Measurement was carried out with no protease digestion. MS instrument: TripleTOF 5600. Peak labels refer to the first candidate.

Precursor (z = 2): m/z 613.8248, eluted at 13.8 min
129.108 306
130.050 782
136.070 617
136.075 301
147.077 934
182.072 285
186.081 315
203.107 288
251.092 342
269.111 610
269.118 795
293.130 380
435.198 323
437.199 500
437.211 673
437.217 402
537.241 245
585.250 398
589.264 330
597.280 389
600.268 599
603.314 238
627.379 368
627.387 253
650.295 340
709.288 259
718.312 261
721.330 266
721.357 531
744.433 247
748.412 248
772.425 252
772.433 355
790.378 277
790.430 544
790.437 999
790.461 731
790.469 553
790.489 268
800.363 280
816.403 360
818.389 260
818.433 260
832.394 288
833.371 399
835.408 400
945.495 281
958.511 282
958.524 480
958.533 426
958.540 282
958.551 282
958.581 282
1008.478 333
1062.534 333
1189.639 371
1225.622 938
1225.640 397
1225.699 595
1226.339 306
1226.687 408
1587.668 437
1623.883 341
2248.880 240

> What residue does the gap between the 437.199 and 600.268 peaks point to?
The observed gap, 163.069, agrees with the residue mass of tyrosine (Y), 163.063.

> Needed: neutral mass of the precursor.
That works out to 1225.635 Da: (m/z − 1.00728) × 2.

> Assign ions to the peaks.
269.111 = y2 +SY, 437.199 = y4 +PA, 600.268 = y5 +Y, 800.363 = y7 +TV, 186.081 = b2 +GQ, 627.379 = b6, 790.437 = b7 +Y, 958.533 = b9 +PA, 251.092 = y2-H2O, 772.433 = b7-H2O, 136.075 = immonium Y

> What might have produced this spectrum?
GQIKTVYPASY
Reliability: very strong
Other possibilities: none

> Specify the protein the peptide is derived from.
DNA replication factor Cdt1 (CDT1, Q9H211), residues 237 to 247.